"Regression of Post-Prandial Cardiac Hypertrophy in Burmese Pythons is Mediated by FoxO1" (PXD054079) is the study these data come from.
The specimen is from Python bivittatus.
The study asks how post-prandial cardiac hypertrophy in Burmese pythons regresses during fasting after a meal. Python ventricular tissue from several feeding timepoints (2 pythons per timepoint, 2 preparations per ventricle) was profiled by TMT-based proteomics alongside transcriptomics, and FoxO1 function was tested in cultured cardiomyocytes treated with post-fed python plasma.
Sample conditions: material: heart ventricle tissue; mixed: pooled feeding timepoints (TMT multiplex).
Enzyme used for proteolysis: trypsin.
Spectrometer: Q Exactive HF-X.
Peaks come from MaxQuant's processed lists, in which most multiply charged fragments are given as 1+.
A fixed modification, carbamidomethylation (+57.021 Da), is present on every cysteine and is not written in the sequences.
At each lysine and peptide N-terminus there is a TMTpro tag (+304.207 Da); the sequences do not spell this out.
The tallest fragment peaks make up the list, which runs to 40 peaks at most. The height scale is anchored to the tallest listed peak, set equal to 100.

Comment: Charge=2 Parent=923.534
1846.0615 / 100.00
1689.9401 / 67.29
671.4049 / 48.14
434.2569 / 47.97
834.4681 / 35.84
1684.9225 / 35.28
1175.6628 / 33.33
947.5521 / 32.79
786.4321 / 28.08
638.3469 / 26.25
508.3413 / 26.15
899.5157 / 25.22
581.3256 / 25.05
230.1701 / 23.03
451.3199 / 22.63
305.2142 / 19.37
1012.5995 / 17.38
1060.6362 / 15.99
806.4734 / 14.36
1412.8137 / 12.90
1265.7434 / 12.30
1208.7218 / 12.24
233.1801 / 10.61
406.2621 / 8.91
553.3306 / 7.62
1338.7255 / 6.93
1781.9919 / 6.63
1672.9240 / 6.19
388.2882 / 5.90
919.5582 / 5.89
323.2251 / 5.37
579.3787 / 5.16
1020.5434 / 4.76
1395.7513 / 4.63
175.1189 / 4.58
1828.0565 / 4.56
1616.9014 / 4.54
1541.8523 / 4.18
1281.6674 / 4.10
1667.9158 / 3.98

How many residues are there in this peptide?
Residues: 11.

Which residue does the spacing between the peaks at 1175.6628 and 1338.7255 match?
Subtraction gives 163.0627, which matches the residue mass of tyrosine (Y) (163.0633).

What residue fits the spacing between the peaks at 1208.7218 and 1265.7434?
The observed gap, 57.0216, agrees with the residue mass of glycine (G), 57.0215.

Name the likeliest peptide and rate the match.
* EFGPVIIDYGK (prob. 99%)

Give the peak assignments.
1846.06 -> parent, 671.40 -> y3, 434.26 -> b1, 834.47 -> b5, 1175.66 -> b8, 947.55 -> b6, 786.43 -> y4, 638.35 -> b3, 508.34 -> y2, 899.52 -> y5, 581.33 -> b2, 451.32 -> y1, 305.21 -> tag ion, 1012.60 -> y6, 1060.64 -> b7, 806.47 -> a5, 1412.81 -> y10, 1265.74 -> y9, 1208.72 -> y8, 406.26 -> a1, 553.33 -> a2, 1338.73 -> b9, 919.56 -> a6, 1395.75 -> b10

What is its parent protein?
Dynein heavy chain, cytosolic (DYNC1H1, A0A9F3QUA9), residues 1103 to 1113.

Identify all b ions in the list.
b1, b2, b3, b5, b6, b7, b8, b9 and b10.

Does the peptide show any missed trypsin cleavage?
There are none.